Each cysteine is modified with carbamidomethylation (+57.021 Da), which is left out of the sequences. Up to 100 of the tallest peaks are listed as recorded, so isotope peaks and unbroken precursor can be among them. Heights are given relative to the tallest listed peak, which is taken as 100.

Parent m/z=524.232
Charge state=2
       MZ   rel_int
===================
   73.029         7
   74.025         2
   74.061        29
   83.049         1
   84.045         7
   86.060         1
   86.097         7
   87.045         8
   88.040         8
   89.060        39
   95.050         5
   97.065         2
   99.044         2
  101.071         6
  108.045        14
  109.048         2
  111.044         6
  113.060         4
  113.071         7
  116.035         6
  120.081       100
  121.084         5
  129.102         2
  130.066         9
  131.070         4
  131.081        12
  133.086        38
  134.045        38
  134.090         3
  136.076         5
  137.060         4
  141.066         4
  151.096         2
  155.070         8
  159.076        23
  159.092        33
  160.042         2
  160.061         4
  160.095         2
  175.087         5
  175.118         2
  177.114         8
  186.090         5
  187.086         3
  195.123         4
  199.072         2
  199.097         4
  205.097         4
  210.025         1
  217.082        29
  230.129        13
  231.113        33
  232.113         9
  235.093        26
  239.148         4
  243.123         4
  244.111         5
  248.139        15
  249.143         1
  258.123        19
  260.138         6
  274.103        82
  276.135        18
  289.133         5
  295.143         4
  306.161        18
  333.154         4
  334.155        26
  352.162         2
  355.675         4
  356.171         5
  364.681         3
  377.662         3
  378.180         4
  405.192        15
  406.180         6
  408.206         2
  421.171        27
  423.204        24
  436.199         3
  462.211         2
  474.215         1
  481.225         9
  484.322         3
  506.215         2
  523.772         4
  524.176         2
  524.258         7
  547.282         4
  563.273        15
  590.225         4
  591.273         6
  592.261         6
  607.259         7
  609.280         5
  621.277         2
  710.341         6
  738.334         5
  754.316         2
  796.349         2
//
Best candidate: QFFWFGTD
Assignment confidence: 95%
PTMs: none; Calculated monoisotopic mass: 1046.4498 Da; Bond coverage: 5 of 7; Termini: one end was not made by the enzyme; Residues the ladder does not order: Q1-F2, F5-G6
Marked peaks: [(74.061, "imm T"), (84.045, "imm Q-17"), (88.040, "imm D"), (101.071, "a1"), (116.035, "y1-18"), (120.081, "imm F"), (121.084, "imm F 13C"), (131.081, "int. GT-28"), (134.045, "y1"), (141.066, "int. GT-18"), (159.076, "int. GT"), (159.092, "imm W"), (160.095, "imm W 13C"), (205.097, "int. FG"), (217.082, "y2-18"), (235.093, "y2"), (248.139, "a2"), (249.143, "a2 13C"), (258.123, "b2-18"), (274.103, "y3-18"), (276.135, "b2"), (295.143, "int. FF"), (306.161, "int. FW-28"), (334.155, "int. FW"), (405.192, "b3-18"), (406.180, "b3-17"), (421.171, "y4-18"), (423.204, "b3"), (481.225, "int. FFW"), (591.273, "b4-18"), (592.261, "b4-17"), (609.280, "b4"), (738.334, "b5-18"), (754.316, "y6-18"), (796.349, "b6-17")]

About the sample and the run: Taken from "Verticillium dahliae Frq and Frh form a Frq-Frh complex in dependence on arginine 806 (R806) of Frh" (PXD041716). Organism: Verticillium dahliae JR2. Recorded for this sample: strain: JR2; material: mycelium; medium: simulated xylem medium; time: 2 days; extract: GFP pull-down eluate. Digestion of the proteins employed trypsin. The mass spectrometer used for acquisition was Q Exactive HF. These are deconvoluted peaks, so an ion of higher charge, the precursor included, can appear at its 1+ m/z.